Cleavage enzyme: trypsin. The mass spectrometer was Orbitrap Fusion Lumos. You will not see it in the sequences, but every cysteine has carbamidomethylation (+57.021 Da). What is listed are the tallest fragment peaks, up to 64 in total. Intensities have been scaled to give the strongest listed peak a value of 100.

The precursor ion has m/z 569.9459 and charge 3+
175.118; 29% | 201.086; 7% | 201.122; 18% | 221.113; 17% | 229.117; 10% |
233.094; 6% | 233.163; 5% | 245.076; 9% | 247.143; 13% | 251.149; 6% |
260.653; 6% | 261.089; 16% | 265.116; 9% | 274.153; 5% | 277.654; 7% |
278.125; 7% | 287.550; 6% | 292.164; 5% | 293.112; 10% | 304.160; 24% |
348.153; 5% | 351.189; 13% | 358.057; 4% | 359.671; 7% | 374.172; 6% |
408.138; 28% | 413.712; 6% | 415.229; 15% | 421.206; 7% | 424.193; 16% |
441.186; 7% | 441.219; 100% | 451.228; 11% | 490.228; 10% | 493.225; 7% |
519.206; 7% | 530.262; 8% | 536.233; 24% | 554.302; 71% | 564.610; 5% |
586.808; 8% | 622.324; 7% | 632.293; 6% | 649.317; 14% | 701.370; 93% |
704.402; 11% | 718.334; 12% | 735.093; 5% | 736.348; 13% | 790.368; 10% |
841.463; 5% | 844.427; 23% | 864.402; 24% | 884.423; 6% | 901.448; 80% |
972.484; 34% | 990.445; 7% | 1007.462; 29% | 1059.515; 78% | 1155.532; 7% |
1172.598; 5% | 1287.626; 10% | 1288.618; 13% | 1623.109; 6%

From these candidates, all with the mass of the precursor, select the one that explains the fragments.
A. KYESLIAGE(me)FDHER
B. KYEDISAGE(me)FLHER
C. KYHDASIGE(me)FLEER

B: KYEDISAGE(me)FLHER.

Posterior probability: 90%
Identified fragments: y3 441.219 | y5 701.370 | y7 901.448 | y9 1059.515 | y4 554.302 | y8 972.484 | y1 175.118 | b9 1007.462 | int. YED 408.138 | b8 864.402 | b4 536.233 | y2 304.160 | y6 844.427 | int. IS 201.122 | y3 2+ 221.113 | y3-NH3 424.193 | b5 649.317 | y5 2+ 351.189 | y11 M+1 1288.618 | b6 736.348 | b6-H2O 718.334 | y7 2+ 451.228 | int. YE 293.112 | int. DI 229.117 | y13 2+ 790.368 | y11 1287.626 | int. ED 245.076 | int. YE-CO 265.116 | y10 2+ 586.808 | y9 2+ 530.262 | b3 421.206 | b4-NH3 519.206 | y4 2+ 277.654 | int. GE(me) 201.086 | b9-NH3 990.445 | b6-H2O 2+ 359.671 | int. LH 251.149 | y7-NH3 884.423 | y6-H2O 2+ 413.712 | b5-NH3 632.293 | int. GE(me)F 348.153 | y10 1172.598 | b2 292.164 | b2-H2O 274.153